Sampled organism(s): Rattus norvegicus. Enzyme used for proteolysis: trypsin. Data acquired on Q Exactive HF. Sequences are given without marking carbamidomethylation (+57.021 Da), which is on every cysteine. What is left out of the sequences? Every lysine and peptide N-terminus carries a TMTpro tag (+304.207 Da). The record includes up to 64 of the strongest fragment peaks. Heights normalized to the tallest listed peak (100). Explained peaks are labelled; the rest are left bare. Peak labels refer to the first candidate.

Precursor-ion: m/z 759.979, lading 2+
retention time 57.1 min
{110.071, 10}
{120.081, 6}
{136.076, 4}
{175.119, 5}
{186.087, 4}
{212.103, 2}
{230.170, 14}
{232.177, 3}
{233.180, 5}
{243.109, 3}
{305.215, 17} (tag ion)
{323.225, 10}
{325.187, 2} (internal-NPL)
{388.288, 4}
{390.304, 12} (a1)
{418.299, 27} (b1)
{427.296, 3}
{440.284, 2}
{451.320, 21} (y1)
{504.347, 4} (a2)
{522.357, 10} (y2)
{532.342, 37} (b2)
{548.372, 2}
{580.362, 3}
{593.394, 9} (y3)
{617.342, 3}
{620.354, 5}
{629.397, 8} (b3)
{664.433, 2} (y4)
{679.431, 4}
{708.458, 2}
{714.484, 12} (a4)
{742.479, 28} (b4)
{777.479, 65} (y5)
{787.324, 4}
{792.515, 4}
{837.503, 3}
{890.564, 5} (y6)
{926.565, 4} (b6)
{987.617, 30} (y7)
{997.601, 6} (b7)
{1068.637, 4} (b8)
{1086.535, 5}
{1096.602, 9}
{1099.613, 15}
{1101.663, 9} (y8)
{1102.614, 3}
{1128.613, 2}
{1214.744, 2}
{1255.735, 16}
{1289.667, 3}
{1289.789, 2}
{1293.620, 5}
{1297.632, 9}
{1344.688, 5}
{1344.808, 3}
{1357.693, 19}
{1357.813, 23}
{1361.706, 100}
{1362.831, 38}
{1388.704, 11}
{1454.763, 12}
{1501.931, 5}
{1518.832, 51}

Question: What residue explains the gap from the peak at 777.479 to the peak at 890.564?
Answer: The difference is 113.085, which corresponds to leucine or isoleucine (L/I), residue mass 113.084.

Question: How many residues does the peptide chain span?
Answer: The peptide is 9 residues long.

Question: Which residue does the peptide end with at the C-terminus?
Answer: K, lysine.

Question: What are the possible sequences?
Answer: LNPLP(+15.99)AAAK, high

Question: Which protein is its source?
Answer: MIA SH3 domain ER export factor 3 (Mia3, A0ABK0LMS4), residues 492 to 500 (other genes whose proteins hold it: 1).

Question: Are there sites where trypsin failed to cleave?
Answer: No.